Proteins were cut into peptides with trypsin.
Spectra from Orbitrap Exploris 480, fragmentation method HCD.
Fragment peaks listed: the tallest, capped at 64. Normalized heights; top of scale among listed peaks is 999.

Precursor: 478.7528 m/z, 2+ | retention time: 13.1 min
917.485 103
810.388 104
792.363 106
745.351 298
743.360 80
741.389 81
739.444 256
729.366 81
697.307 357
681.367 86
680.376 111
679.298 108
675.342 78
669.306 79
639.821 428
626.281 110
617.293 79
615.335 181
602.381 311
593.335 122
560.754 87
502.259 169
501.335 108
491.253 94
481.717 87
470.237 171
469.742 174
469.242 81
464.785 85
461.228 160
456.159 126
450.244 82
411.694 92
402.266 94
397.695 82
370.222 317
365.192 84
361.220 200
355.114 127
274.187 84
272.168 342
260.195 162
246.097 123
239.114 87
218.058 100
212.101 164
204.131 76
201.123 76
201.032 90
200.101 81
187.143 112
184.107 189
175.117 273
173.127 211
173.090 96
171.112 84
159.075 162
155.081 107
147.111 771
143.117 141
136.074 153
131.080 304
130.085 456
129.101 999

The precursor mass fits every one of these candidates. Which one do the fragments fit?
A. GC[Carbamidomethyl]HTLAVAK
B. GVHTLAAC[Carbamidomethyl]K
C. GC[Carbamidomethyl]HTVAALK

C, GC[Carbamidomethyl]HTVAALK.

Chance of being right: 99%
Fragment ions: y1 (147.11), y2 (260.20), y4 (402.27), y5 (501.34), y6 (602.38), y7 (739.44), y7++ (370.22), y8++ (450.24), b2 (218.06), b3 (355.11), b4 (456.16), b6 (626.28), b7 (697.31), b8 (810.39), y1-H2O (129.10), y1-NH3 (130.09), y7-H2O++ (361.22), b7-H2O (679.30), b8-H2O (792.36), a7 (669.31), precursor-H2O++ (469.74), precursor-NH3++ (470.24)